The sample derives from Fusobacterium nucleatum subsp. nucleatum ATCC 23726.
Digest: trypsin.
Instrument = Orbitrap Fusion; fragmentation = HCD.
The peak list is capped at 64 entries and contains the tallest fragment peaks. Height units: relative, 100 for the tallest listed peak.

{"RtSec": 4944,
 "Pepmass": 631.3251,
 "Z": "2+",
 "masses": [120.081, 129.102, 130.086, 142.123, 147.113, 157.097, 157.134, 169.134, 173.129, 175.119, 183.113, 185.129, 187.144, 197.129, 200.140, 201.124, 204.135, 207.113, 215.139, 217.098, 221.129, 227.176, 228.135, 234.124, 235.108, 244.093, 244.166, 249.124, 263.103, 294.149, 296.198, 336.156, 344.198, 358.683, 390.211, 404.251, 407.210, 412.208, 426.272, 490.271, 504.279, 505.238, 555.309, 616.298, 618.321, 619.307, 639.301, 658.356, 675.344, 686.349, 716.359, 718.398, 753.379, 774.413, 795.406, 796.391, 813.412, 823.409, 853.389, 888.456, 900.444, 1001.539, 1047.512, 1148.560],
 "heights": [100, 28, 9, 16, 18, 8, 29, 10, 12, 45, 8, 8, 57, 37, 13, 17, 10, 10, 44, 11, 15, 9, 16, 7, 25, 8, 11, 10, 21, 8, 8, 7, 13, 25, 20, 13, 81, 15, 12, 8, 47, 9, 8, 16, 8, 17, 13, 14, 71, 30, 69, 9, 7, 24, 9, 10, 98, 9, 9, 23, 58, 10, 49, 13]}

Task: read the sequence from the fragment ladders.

The precursor ion (m/z 631.3251, charge 2+) has a neutral mass of 1260.636 Da.

The y-ion series, read from the C-terminus, with a start of 19.018 (water plus a proton):
y1 175.119: +156.101 = R
y? 504.279: +329.160 = residues left unassigned
y? 619.307: +115.028 = D
y? 716.359: +97.052 = P
y? 813.412: +97.053 = P
y? 900.444: +87.032 = S
y? 1047.512: +147.068 = F
y? 1148.560: +101.048 = T
The whole peptide (MH+) lies 113.08 above the last y ion, matching L/I

Putting the steps together: LTFSPPD[329.160]R. This is not a full sequence. Each L may be isoleucine.

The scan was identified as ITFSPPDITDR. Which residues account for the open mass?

ITD weighs 329.159, for the gap of 329.160.
Peptide mass: 1260.635 Da (calculated).

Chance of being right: 0.99
Assignments: 120.081 imm(F); 175.119 y1; 187.144 a2; 197.129 b2-H2O; 207.113 internal FS-CO; 215.139 b2; 217.098 internal FS-H2O; 221.129 internal TF-CO; 235.108 internal FS; 249.124 internal TF; 336.156 internal TFS; 344.198 b3-H2O; 358.683 y6^2; 407.210 y7^2; 504.279 y4; 619.307 y5; 639.301 internal PPDITD; 716.359 y6; 795.406 y7-H2O; 796.391 y7-NH3; 813.412 y7; 900.444 y8; 1047.512 y9; 1148.560 y10
Further peaks fit a co-eluting peptide: FDLNVGIDNTR, charge 2, m/z 632.32; its peaks: 263.103 b2; 390.211 y3; 505.238 y4; 618.321 y5; 675.344 y6; 774.413 y7; 888.456 y8; 1001.539 y9